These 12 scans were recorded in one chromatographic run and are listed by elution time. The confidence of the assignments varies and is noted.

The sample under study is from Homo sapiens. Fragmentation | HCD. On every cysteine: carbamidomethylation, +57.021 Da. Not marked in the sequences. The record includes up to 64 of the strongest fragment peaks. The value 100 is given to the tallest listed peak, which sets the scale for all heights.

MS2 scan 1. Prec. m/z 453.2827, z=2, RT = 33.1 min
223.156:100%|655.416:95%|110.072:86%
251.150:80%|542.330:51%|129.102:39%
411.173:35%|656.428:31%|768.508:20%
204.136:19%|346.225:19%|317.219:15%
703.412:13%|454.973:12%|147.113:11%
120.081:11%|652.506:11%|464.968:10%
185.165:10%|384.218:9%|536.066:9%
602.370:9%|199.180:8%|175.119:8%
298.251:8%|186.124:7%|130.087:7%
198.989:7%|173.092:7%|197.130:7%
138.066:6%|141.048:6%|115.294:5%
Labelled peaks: 110.072 = imm H | 129.102 = y1-H2O | 130.087 = y1-NH3 | 147.113 = y1 | 186.124 = y2-H2O | 204.136 = y2 | 223.156 = a2 | 251.150 = b2 | 317.219 = y3 | 346.225 = b3-H2O | 542.330 = y5 | 655.416 = y6 | 768.508 = y7
Match: HILPQLGK [99%]
Molecular formula: C42H72N12O10; Matched intensity: 71%; Organism: Homo sapiens

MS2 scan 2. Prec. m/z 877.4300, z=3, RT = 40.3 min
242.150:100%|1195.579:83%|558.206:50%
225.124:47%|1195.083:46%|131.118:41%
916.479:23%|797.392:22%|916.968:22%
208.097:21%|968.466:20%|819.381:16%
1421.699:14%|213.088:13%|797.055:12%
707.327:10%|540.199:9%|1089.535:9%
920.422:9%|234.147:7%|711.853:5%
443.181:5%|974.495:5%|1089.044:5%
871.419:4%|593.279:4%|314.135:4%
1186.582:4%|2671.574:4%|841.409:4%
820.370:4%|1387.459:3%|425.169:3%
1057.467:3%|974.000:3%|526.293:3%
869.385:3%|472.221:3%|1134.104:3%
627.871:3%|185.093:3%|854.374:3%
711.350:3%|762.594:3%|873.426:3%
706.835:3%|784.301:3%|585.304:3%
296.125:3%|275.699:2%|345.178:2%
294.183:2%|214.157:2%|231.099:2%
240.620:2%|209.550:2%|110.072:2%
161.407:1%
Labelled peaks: 110.072 = imm H | 185.093 = PD-CO internal | 213.088 = PD internal | 214.157 = a2 | 225.124 = b2-NH3 | 231.099 = TE internal | 234.147 = y2 | 242.150 = b2 | 296.125 = PDT-H2O internal | 314.135 = PDT internal | 345.178 = y3-H2O | 443.181 = PDTE internal | 558.206 = PDTED internal | 593.279 = y5 | 711.350 = y13^2 | 797.055 = y22^3 | 797.392 = y22^3+i | 819.381 = y7 | 871.419 = precursor-H2O^3 | 916.479 = y17^2 | 920.422 = y8 | 974.000 = y18^2 | 974.495 = y18^2+i | 1057.467 = y9 | 1089.044 = y20^2 | 1186.582 = y22-NH3^2 | 1195.083 = y22^2 | 1195.579 = y22^2+i | 1421.699 = y13
Match: LQPDTEDPTLVGPPLHTPETEESK [90%]
Molecular formula: C114H180N28O43; Matched intensity: 72%; Organism: Homo sapiens

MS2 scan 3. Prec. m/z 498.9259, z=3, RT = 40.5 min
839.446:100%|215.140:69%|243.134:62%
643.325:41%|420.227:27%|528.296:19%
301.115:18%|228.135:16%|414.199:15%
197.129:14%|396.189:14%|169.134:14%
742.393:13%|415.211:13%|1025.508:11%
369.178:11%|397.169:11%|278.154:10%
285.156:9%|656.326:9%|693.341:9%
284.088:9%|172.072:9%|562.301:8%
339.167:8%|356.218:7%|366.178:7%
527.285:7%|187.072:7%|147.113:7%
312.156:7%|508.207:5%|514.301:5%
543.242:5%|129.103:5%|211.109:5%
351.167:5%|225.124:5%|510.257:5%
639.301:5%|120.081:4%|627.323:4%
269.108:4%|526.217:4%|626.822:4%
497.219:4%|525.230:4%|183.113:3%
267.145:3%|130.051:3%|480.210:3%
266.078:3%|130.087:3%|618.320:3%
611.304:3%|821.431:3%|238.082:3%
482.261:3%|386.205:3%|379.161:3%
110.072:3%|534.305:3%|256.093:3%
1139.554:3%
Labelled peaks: 110.072 = imm H | 129.103 = y1-H2O | 130.087 = y1-NH3 | 147.113 = y1 | 169.134 = PV-CO internal | 172.072 = NG internal | 187.072 = GE internal | 197.129 = PV internal | 215.140 = a2 | 225.124 = b2-H2O | 228.135 = LN internal | 243.134 = b2 | 269.108 = HM internal | 278.154 = y2 | 285.156 = LNG internal | 301.115 = NGE internal | 312.156 = PVD internal | 356.218 = b3 | 366.178 = DLH internal | 414.199 = ELNG internal | 415.211 = y3 | 420.227 = y7^2 | 497.219 = DLHM internal | 510.257 = b5-NH3 | 527.285 = b5 | 528.296 = y4 | 562.301 = PVDLH internal | 626.822 = y11^2 | 627.323 = y11^2+i | 639.301 = b6-NH3 | 643.325 = y5 | 656.326 = b6 | 693.341 = PVDLHM internal | 742.393 = y6 | 821.431 = y7-H2O | 839.446 = y7 | 1025.508 = y9 | 1139.554 = y10
Match: IELNGEPVDLHMK [99%]
Molecular formula: C65H107N17O21S; Matched intensity: 82%; Organism: Homo sapiens

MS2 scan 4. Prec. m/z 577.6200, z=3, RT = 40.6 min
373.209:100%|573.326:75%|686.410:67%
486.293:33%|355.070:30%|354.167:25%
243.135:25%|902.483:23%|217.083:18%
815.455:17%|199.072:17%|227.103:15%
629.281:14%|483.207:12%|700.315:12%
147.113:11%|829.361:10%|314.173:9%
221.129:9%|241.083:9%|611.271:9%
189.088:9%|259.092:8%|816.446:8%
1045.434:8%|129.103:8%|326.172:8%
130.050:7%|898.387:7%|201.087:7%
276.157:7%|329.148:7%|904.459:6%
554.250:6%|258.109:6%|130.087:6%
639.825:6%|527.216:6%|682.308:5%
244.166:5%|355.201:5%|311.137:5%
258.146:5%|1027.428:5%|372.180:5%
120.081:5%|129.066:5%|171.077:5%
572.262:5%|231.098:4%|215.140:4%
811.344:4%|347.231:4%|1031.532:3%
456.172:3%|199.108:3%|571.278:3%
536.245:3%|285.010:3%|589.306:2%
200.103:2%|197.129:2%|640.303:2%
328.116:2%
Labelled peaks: 129.066 = AG internal | 129.103 = y1-H2O | 130.087 = y1-NH3 | 147.113 = y1 | 189.088 = ES-CO internal | 199.072 = ES-H2O internal | 199.108 = PE-CO internal | 200.103 = AGA internal | 201.087 = EA internal | 215.140 = EL-CO internal | 217.083 = ES internal | 227.103 = PE internal | 231.098 = a2 | 241.083 = b2-H2O | 243.135 = EL internal | 258.109 = EAG internal | 258.146 = y2-H2O | 259.092 = b2 | 276.157 = y2 | 314.173 = LEA internal | 329.148 = EAGA internal | 354.167 = b3-H2O | 355.201 = y3-H2O | 372.180 = b3 | 373.209 = y3 | 483.207 = b4-H2O | 486.293 = y4 | 554.250 = b5-H2O | 572.262 = b5 | 573.326 = y5 | 611.271 = b6-H2O | 629.281 = b6 | 682.308 = b7-H2O | 686.410 = y6 | 700.315 = b7 | 811.344 = b8-H2O | 815.455 = y7 | 829.361 = b8 | 898.387 = b9-H2O | 902.483 = y8 | 1027.428 = b10-H2O | 1031.532 = y9 | 1045.434 = b10
Match: EELEAGAESELSLPEK [90%]
Molecular formula: C73H119N17O31; Matched intensity: 84%; Organism: Homo sapiens

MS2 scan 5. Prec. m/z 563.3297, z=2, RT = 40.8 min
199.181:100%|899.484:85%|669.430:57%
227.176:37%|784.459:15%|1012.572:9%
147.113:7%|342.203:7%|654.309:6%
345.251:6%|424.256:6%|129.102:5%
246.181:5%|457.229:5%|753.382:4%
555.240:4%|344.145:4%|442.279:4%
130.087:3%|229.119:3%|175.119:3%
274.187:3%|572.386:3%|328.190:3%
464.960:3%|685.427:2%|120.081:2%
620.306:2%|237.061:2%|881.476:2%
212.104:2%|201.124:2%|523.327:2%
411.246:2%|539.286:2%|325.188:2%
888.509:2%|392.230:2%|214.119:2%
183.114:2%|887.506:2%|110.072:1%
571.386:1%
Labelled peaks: 129.102 = y1-H2O | 130.087 = y1-NH3 | 147.113 = y1 | 199.181 = a2 | 201.124 = LD-CO internal | 212.104 = PN internal | 227.176 = b2 | 229.119 = LD internal | 246.181 = y2 | 325.188 = PNL internal | 342.203 = b3 | 344.145 = LDD internal | 345.251 = y3 | 424.256 = PNLV internal | 457.229 = b4 | 523.327 = PNLVV internal | 669.430 = y6 | 784.459 = y7 | 881.476 = y8-H2O | 899.484 = y8 | 1012.572 = y9
Match: LLDDPNLVVK [50%]; IIDDPNLVVK [50%]
The sequence fits with Ile and with Leu.

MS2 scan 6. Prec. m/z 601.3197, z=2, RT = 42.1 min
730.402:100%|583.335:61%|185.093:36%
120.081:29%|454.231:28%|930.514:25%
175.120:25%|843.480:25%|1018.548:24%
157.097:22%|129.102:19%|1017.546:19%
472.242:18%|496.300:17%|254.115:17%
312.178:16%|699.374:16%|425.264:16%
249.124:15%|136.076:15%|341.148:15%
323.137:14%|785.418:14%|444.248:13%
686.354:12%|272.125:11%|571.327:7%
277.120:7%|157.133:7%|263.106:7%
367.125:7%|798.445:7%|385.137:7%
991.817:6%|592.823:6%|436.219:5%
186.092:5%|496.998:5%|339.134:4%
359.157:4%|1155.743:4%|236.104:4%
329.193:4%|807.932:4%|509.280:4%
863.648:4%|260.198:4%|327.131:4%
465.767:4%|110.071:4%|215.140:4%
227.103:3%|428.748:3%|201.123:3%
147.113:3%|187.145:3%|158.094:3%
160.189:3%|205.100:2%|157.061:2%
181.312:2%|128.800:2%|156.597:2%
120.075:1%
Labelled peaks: 110.071 = imm H | 120.081 = imm F | 157.097 = a2 | 158.094 = y1-NH3 | 175.120 = y1 | 185.093 = b2 | 201.123 = SL internal | 254.115 = b3-H2O | 272.125 = b3 | 312.178 = y2 | 341.148 = b4-H2O | 359.157 = b4 | 425.264 = y3 | 444.248 = a5 | 454.231 = b5-H2O | 465.767 = y8^2 | 472.242 = b5 | 496.300 = y4 | 509.280 = y9^2 | 583.335 = y5 | 730.402 = y6 | 843.480 = y7 | 930.514 = y8 | 1017.546 = y9 | 1018.548 = y9+i
Match: SPSSLFSALHR [99%]
Molecular formula: C53H84N16O16; Matched intensity: 69%

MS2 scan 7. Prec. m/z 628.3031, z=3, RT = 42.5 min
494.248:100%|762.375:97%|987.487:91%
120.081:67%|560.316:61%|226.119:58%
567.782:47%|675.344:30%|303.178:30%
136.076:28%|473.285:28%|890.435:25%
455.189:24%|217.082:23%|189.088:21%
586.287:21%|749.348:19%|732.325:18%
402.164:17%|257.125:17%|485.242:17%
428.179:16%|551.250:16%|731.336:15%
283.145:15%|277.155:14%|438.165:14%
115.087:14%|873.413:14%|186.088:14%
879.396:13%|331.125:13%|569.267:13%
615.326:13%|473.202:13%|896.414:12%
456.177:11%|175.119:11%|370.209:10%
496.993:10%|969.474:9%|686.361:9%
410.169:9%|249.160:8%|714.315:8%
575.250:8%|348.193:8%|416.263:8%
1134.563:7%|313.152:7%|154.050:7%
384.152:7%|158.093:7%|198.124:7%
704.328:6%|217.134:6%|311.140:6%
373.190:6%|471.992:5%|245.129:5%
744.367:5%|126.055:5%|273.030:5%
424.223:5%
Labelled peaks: 120.081 = imm F | 136.076 = imm Y | 158.093 = y1-NH3 | 175.119 = y1 | 186.088 = NA internal | 189.088 = a2 | 198.124 = PQ-CO internal | 217.082 = b2 | 217.134 = FP-CO internal | 226.119 = PQ internal | 245.129 = FP internal | 249.160 = LY-CO internal | 257.125 = NAA internal | 277.155 = LY internal | 283.145 = YF-CO internal | 303.178 = y3 | 311.140 = YF internal | 313.152 = PQS internal | 331.125 = b3 | 348.193 = ALY internal | 370.209 = NAAL internal | 373.190 = FPQ internal | 384.152 = b4-H2O | 402.164 = b4 | 416.263 = y4 | 424.223 = LYF internal | 428.179 = PQSD internal | 455.189 = b5-H2O | 456.177 = b5-NH3 | 473.202 = b5 | 473.285 = y5 | 485.242 = y10-H2O^2 | 494.248 = y10^2 | 560.316 = y6 | 567.782 = y11^2 | 586.287 = b6 | 675.344 = y7 | 731.336 = b7-H2O | 732.325 = b7-NH3 | 744.367 = y8-H2O | 749.348 = b7 | 762.375 = y8 | 873.413 = y9-NH3 | 879.396 = b8-NH3 | 890.435 = y9 | 896.414 = b8 | 969.474 = y10-H2O | 987.487 = y10 | 1134.563 = y11
Match: SENAALYFPQSDSGLGAR [99%]
Molecular formula: C81H123N23O29; Matched intensity: 89%; Organism: Homo sapiens

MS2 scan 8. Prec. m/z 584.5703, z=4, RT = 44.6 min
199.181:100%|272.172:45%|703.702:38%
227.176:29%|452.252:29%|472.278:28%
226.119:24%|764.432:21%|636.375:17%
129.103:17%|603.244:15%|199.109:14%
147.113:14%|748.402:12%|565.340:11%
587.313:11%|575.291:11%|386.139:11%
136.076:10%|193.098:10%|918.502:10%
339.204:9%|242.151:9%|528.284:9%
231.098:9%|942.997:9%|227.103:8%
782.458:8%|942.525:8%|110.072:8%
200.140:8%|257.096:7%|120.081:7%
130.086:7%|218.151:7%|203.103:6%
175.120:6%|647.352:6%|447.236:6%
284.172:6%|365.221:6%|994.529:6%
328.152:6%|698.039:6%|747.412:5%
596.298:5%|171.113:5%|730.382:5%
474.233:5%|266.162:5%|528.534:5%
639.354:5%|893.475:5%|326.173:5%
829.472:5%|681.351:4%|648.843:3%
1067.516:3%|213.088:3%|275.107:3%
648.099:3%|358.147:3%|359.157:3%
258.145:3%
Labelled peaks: 110.072 = imm H | 129.103 = y1-H2O | 130.086 = y1-NH3 | 136.076 = imm Y | 147.113 = y1 | 199.181 = a2 | 227.176 = b2 | 266.162 = y2-H2O | 284.172 = y2 | 339.204 = LPQ internal | 447.236 = y3 | 647.352 = y5 | 703.702 = y18^3 | 730.382 = b19^3 | 748.402 = y6 | 918.502 = y8
Match: ILPQLGKDWTHQGITSLYHK [90%]
Molecular formula: C108H167N29O29; Matched intensity: 39%; Organism: Homo sapiens

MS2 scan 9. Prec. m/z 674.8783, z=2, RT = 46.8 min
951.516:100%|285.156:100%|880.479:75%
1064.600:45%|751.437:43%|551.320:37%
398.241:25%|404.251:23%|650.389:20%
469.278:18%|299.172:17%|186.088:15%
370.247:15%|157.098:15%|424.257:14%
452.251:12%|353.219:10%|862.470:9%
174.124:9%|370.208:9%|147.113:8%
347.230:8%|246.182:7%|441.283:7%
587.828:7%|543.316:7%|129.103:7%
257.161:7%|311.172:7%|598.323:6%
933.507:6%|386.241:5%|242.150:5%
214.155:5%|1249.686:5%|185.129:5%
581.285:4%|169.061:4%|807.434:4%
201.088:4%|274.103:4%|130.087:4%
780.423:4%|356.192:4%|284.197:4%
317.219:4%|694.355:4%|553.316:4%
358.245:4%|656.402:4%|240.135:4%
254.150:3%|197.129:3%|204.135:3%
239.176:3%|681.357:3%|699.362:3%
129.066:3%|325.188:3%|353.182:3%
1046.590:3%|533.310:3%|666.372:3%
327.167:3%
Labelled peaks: 129.103 = a2 | 130.087 = y1-NH3 | 147.113 = y1 | 157.098 = b2 | 185.129 = LA internal | 186.088 = GQ internal | 201.088 = AE internal | 214.155 = QL-CO internal | 242.150 = QL internal | 246.182 = y2 | 257.161 = a3 | 285.156 = b3 | 299.172 = GQL internal | 347.230 = y3 | 370.208 = GQLA internal | 370.247 = a4 | 386.241 = y4-H2O | 398.241 = b4 | 404.251 = y4 | 441.283 = a5 | 452.251 = b5-NH3 | 469.278 = b5 | 533.310 = y5-H2O | 551.320 = y5 | 587.828 = y11-H2O^2 | 598.323 = b6 | 650.389 = y6 | 666.372 = precursor-NH3^2 | 681.357 = b7-H2O | 699.362 = b7 | 751.437 = y7 | 780.423 = b8-H2O | 862.470 = y8-H2O | 880.479 = y8 | 933.507 = y9-H2O | 951.516 = y9 | 1046.590 = y10-H2O | 1064.600 = y10 | 1249.686 = y12
Match: VGQLAETVFGTVK [99%]
Molecular formula: C61H101N15O19; Matched intensity: 85%; Organism: Homo sapiens

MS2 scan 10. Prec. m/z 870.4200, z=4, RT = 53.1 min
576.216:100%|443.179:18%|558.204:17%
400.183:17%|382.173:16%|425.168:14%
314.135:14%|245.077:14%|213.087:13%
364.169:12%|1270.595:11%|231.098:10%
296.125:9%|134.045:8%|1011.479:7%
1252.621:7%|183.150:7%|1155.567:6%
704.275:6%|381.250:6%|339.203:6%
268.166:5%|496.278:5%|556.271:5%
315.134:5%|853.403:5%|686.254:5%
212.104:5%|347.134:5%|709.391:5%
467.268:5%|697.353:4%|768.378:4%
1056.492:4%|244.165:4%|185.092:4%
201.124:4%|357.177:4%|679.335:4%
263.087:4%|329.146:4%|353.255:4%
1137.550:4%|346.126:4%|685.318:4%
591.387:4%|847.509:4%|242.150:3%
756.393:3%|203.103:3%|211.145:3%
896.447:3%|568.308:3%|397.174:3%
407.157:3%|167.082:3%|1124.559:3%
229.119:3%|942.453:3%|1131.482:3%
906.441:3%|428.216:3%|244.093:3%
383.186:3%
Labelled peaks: 134.045 = y1 | 167.082 = PS-H2O internal | 183.150 = PL-CO internal | 185.092 = PS internal | 201.124 = DL-CO internal | 203.103 = TE-CO internal | 211.145 = PL internal | 212.104 = b3 | 213.087 = DP internal | 229.119 = DL internal | 231.098 = TE internal | 242.150 = IQ internal | 244.093 = GAD internal | 245.077 = y2-H2O | 263.087 = y2 | 268.166 = PLG internal | 296.125 = PDT-H2O internal | 314.135 = PDT internal | 315.134 = AGAD internal | 329.146 = GGVD internal | 339.203 = PIQ internal | 346.126 = y3-H2O | 357.177 = DLQ internal | 381.250 = PLGL internal | 382.173 = b5-H2O | 400.183 = b5 | 428.216 = ADLQ internal | 443.179 = PDTE internal | 558.204 = y5-H2O | 568.308 = PIQQT internal | 576.216 = y5 | 591.387 = PLGLPI internal | 685.318 = b8 | 697.353 = PIQQTE internal | 704.275 = y6 | 853.403 = b10-H2O | 942.453 = b11 | 1056.492 = b13 | 1131.482 = y11 | 1137.550 = b14-H2O | 1155.567 = b14 | 1270.595 = b15
Match: GGPSTPSTSVAGGVDPLGLPIQQTEAGADLQPDTED as its M+1 isotope [90%]
Molecular formula: C146H233N39O59; Matched intensity: 77%; Organism: Homo sapiens

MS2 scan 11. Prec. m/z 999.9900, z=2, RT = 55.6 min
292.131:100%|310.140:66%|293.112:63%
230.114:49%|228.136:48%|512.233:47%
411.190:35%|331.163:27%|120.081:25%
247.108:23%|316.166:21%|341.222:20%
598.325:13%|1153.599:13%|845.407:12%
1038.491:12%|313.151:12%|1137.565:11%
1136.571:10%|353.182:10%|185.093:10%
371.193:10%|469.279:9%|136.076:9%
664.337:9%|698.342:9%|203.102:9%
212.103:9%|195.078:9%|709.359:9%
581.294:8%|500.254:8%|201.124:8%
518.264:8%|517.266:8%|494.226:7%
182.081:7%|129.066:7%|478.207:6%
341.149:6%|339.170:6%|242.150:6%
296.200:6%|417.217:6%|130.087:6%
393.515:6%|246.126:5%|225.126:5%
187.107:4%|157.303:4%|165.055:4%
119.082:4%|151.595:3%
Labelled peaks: 120.081 = imm F | 129.066 = GA internal | 136.076 = imm Y | 182.081 = y1 | 185.093 = TT-H2O internal | 187.107 = SV internal | 201.124 = VT internal | 203.102 = TT internal | 212.103 = TQ-H2O internal | 228.136 = b2 | 230.114 = TQ internal | 242.150 = LQ internal | 292.131 = y2-H2O | 293.112 = y2-NH3 | 310.140 = y2 | 313.151 = TTQ-H2O internal | 331.163 = TTQ internal | 341.222 = b3 | 353.182 = LQE-H2O internal | 371.193 = LQE internal | 411.190 = y3 | 469.279 = b4 | 494.226 = y4-H2O | 512.233 = y4 | 581.294 = b5-NH3 | 598.325 = b5 | 698.342 = y6 | 709.359 = b7-NH3 | 845.407 = y7 | 1136.571 = b11-NH3 | 1137.565 = b11-NH3+i | 1153.599 = b11
Match: LNLQEGANDVVFSVTTQY as its M+1 isotope [45%]; LNLQEGAN[+0.9840]DVVFSVTTQY [45%]
Either deamidation, or the instrument picked a heavier isotope.
Organism: Homo sapiens

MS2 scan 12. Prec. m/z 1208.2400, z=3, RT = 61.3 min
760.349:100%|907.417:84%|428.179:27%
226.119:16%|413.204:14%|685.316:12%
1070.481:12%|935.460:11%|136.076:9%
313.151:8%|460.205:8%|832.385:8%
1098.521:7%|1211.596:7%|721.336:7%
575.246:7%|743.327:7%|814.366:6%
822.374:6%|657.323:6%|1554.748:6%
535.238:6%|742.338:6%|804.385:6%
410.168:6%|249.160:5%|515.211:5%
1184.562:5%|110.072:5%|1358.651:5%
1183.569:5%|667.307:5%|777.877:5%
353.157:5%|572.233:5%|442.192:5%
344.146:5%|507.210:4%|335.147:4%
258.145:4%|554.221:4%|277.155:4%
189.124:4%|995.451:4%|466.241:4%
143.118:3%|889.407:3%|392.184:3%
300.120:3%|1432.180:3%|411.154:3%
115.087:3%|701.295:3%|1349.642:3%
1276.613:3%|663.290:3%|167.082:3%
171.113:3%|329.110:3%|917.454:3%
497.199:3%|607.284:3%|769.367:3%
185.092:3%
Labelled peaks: 110.072 = imm H | 136.076 = imm Y | 167.082 = PS-H2O internal | 171.113 = y2-H2O | 185.092 = PS internal | 189.124 = y2 | 226.119 = PQ internal | 249.160 = IY-CO internal | 258.145 = SGL internal | 277.155 = IY internal | 300.120 = PSD internal | 313.151 = PQS internal | 335.147 = b3-H2O | 344.146 = LDD internal | 353.157 = b3 | 392.184 = DIY internal | 413.204 = PSDI internal | 428.179 = PQSD internal | 466.241 = b4 | 507.210 = YLDD internal | 515.211 = PQSDS internal | 535.238 = y6 | 572.233 = PQSDSG internal | 663.290 = y7 | 721.336 = b13^2 | 742.338 = y8-H2O | 743.327 = y8-NH3 | 760.349 = y8 | 769.367 = b14-NH3^2 | 777.877 = b14^2 | 822.374 = b8 | 889.407 = y9-H2O | 907.417 = y9 | 917.454 = b9-H2O | 935.460 = b9 | 1070.481 = y10 | 1098.521 = b10 | 1183.569 = y11 | 1184.562 = b22^2 | 1276.613 = b24^2 | 1349.642 = b25-NH3^2 | 1554.748 = b14
Match: SQHLGPSDIYLDDLPSLDSENAALYFPQSDSGLG as its M+1 isotope [90%]
Molecular formula: C159H237N39O58; Matched intensity: 79%; Organism: Homo sapiens